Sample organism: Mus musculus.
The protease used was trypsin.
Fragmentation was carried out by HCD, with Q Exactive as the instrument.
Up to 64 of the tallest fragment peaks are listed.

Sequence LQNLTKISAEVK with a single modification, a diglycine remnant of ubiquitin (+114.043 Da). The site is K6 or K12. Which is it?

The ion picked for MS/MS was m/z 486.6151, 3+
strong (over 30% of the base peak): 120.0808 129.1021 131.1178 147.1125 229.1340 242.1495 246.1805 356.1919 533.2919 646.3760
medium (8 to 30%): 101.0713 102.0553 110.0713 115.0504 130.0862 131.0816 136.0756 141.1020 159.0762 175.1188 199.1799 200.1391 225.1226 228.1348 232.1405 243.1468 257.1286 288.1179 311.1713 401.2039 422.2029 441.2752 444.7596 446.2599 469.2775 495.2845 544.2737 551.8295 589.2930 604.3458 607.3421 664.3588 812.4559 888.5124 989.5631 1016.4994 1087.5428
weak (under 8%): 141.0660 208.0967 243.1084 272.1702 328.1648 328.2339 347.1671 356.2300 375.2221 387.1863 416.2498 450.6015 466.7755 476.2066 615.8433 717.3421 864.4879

A modification at K6 accounts for y2 at 246.1805, y5 at 533.2919 and y6 at 646.3760, whereas one at K12 does not. Localized to K6: LQNLTK[+114.0429]ISAEVK.

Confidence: 0.99
Marked peaks: imm. Q 101.0713 | imm. E 102.0553 | y1-H2O 129.1021 | y1-NH3 130.0862 | int(SA-CO) 131.0816 | int(SA-H2O) 141.0660 | y1 147.1125 | int(SA) 159.0762 | int(NL-CO) 200.1391 | b2-NH3 225.1226 | int(NL) 228.1348 | b2 242.1495 | int(QN) 243.1084 | y2 246.1805 | int(SAE) 288.1179 | int(K[+114.0429]I-CO) 328.2339 | b3 356.1919 | int(K[+114.0429]I) 356.2300 | y3 375.2221 | int(SAEV) 387.1863 | int(ISAE) 401.2039 | y7++ 444.7596 | y4 446.2599 | b4 469.2775 | y8++ 495.2845 | y5 533.2919 | y9++ 551.8295 | y6 646.3760 | y11-NH3++ 664.3588 | b6 812.4559 | y7 888.5124 | y8 989.5631